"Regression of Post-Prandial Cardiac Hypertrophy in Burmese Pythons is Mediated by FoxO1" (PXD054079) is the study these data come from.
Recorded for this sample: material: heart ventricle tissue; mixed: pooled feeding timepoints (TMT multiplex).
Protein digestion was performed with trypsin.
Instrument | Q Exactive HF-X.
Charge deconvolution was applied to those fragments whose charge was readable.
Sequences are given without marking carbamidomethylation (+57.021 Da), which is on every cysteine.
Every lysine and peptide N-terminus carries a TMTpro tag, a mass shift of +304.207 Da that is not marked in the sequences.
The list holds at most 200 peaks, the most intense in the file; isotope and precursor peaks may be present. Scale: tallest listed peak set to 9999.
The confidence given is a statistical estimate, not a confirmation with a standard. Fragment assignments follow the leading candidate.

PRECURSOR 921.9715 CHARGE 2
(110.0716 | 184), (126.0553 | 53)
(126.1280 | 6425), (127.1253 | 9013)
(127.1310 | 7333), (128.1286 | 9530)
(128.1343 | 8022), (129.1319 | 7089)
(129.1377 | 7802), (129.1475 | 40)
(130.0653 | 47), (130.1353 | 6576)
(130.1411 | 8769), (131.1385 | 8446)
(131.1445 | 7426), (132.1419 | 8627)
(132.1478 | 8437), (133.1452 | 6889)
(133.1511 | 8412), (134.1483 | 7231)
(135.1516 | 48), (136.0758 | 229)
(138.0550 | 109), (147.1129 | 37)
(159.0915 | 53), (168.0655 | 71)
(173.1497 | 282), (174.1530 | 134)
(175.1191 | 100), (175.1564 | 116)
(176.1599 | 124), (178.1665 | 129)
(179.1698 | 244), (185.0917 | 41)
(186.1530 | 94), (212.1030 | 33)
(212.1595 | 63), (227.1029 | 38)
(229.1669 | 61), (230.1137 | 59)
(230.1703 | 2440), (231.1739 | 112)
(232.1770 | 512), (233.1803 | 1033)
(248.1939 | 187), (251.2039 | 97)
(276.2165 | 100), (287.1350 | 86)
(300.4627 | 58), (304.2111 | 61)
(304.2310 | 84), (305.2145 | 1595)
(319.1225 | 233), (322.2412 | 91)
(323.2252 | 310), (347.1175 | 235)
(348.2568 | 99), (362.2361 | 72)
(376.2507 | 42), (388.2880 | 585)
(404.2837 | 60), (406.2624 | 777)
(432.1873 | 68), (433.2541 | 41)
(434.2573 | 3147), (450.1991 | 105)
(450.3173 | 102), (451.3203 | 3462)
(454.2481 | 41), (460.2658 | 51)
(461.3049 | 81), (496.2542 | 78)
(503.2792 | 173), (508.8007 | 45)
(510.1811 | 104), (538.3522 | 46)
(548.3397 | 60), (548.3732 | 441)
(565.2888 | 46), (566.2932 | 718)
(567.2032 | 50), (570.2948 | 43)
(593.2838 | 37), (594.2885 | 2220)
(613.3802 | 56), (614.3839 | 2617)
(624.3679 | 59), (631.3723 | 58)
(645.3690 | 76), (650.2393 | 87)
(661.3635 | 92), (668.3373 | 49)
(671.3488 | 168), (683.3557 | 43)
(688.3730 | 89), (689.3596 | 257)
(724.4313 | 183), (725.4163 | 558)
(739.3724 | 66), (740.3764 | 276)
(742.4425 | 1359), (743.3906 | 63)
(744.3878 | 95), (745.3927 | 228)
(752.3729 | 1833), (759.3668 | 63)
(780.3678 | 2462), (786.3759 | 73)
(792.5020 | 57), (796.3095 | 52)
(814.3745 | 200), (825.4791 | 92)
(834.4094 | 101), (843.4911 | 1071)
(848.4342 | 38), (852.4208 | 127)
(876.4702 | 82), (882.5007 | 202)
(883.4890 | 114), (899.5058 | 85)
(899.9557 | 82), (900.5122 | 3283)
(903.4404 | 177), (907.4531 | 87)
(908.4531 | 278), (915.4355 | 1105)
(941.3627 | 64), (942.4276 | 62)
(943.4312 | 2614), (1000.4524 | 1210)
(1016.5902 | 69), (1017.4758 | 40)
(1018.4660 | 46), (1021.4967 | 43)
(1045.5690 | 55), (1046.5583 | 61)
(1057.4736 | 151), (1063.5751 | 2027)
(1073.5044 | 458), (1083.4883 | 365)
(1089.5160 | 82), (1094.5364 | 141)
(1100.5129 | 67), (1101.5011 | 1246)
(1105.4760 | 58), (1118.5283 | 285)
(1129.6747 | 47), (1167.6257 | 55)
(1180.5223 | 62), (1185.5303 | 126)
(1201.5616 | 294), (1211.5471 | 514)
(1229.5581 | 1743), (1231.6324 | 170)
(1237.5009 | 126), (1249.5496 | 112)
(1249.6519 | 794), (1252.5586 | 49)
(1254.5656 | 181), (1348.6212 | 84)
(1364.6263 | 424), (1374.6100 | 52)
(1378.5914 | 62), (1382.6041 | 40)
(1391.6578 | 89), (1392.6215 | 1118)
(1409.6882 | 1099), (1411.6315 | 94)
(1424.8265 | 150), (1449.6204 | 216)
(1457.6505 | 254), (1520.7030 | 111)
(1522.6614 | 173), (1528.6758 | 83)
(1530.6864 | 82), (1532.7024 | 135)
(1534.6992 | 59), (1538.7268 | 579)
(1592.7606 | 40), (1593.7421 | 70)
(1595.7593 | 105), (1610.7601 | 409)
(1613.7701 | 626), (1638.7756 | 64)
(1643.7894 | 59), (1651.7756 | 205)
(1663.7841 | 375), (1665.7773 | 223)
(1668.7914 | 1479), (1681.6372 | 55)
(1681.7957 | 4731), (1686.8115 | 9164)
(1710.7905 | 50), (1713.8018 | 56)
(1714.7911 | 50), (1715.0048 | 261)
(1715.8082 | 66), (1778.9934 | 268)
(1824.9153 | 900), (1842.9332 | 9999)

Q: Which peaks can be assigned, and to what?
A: 451.3203 [y1 +K], 614.3839 [y2 +Y], 742.4425 [y3 +Q], 843.4911 [y4 +T], 900.5122 [y5 +G], 1063.5751 [y6 +Y], 1249.6519 [y7 +W], 1409.6882 [y8 +C], 434.2573 [b1 +E], 594.2885 [b2 +C], 780.3678 [b3 +W], 943.4312 [b4 +Y], 1000.4524 [b5 +G], 1101.5011 [b6 +T], 1229.5581 [b7 +Q], 1392.6215 [b8 +Y], 724.4313 [y3-H2O], 725.4163 [y3-NH3], 825.4791 [y4-H2O], 882.5007 [y5-H2O], 883.4890 [y5-NH3], 1045.5690 [y6-H2O], 1046.5583 [y6-NH3], 1083.4883 [b6-H2O], 1211.5471 [b7-H2O], 1374.6100 [b8-H2O], 406.2624 [a1], 566.2932 [a2], 752.3729 [a3], 915.4355 [a4], 1073.5044 [a6], 1201.5616 [a7], 1364.6263 [a8], 1842.9332 [parent], 212.1030 [TQ-H2O internal], 230.1137 [TQ internal], 287.1350 [GTQ internal], 319.1225 [CW-CO internal], 347.1175 [CW internal], 450.1991 [YGTQ internal], 510.1811 [CWY internal], 567.2032 [CWYG internal], 136.0758 [Imm-Y], 159.0915 [Imm-W], 305.2145 [cleaved tag], 126.1280 [tag reporter], 127.1253 [tag reporter], 127.1310 [tag reporter], 128.1286 [tag reporter], 128.1343 [tag reporter], 129.1319 [tag reporter], 129.1377 [tag reporter], 130.1353 [tag reporter], 130.1411 [tag reporter], 131.1385 [tag reporter], 131.1445 [tag reporter], 132.1419 [tag reporter], 132.1478 [tag reporter], 133.1452 [tag reporter], 133.1511 [tag reporter], 134.1483 [tag reporter], 135.1516 [tag reporter]

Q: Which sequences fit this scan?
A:
- ECWYGTQYK | very high, 99%

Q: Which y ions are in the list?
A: y1, y2, y3, y4, y5, y6, y7 and y8.

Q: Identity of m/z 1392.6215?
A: m/z 1392.6215: b8, the first 8 residues (ECWYGTQY), charge 1+.

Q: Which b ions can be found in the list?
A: b1, b2, b3, b4, b5, b6, b7 and b8.

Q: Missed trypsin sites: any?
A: No.